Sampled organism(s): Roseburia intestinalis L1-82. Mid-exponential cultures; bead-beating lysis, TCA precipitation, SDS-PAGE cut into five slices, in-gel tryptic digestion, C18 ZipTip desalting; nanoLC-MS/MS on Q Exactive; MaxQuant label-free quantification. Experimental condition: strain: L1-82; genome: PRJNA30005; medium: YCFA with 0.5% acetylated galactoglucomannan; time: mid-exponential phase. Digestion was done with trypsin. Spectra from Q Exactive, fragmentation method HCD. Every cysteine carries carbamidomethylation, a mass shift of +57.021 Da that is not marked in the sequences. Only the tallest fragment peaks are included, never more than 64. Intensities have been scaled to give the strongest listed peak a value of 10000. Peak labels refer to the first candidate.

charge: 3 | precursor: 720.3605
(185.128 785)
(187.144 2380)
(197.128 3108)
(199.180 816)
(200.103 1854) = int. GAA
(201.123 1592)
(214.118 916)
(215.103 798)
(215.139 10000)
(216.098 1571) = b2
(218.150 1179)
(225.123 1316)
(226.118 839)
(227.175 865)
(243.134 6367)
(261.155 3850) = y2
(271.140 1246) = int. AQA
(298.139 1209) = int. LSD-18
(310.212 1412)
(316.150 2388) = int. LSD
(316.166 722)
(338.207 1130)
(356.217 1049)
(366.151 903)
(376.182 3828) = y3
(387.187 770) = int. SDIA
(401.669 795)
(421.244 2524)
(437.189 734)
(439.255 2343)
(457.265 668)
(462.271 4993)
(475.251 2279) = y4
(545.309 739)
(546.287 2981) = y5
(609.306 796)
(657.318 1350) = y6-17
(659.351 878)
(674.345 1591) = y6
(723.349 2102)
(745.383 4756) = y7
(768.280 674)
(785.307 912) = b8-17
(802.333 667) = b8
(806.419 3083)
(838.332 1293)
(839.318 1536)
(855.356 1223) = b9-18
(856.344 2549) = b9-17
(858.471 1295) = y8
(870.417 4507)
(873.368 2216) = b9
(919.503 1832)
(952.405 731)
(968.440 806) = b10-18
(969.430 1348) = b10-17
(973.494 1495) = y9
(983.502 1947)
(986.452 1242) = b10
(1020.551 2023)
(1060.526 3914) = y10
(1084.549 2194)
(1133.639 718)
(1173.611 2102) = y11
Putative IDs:
1. TNTENNGAAILSDIAQAVDNK - confident
Molecular formula: C88H147N27O36
Explained intensity: 40%
Bonds covered: 13 of 20
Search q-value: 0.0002
Measured neutral mass: 2158.060 Da
Order not shown by the fragments: T1-N2, T3-A8, N20-K21
Probable co-eluting peptide: ELLTLFNM(ox)PFAK/2 at m/z 720.39, with 218.150 -> y2, 243.134 -> b2, 356.217 -> b3, 457.265 -> b4, 462.271 -> y4, 609.306 -> y5, 723.349 -> y6, 870.417 -> y7, 983.502 -> y8, 1084.549 -> y9